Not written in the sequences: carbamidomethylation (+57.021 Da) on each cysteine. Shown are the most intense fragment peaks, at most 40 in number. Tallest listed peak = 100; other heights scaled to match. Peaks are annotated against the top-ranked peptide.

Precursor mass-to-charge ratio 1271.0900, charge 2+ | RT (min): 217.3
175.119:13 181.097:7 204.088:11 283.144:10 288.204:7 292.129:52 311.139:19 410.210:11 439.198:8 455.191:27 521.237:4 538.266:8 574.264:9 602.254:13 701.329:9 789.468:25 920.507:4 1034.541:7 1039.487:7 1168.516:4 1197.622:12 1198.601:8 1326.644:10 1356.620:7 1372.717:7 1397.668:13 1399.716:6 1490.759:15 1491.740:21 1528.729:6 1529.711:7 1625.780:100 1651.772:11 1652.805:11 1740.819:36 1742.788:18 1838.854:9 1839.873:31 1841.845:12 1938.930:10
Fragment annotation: 1625.780 -> y13; 292.129 -> b2; 1740.819 -> y14; 1839.873 -> y15; 455.191 -> b3; 789.468 -> y6; 311.139 -> YF internal; 175.119 -> y1; 1397.668 -> y11; 602.254 -> b4; 1197.622 -> y9; 410.210 -> YFV internal; 283.144 -> YF-28 internal; 1938.930 -> y16; 1326.644 -> y10; 574.264 -> a4; 701.329 -> b5; 439.198 -> QYF internal; 538.266 -> QYFV internal; 288.204 -> y2; 1034.541 -> y8; 1528.729 -> y12; 920.507 -> y7
Peptide: YQYFVVDPMAEYNMPQYILR as its M+1 isotope - 0.90
Mods: none; Calculated monoisotopic mass: 2539.1916 Da; Bond coverage: 15 of 19

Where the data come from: Sample organism: Homo sapiens. Conditions of this sample: strain: OVISE; material: cultured cells; genotype: ARID1A mutant with tet-inducible wild-type ARID1A; treatment: doxycycline (ARID1A induction); dose: 1 µg/ml; time: 96 h; medium: RPMI 1640 with 10% fetal calf serum. enzyme=trypsin. The spectra were recorded with HCD fragmentation.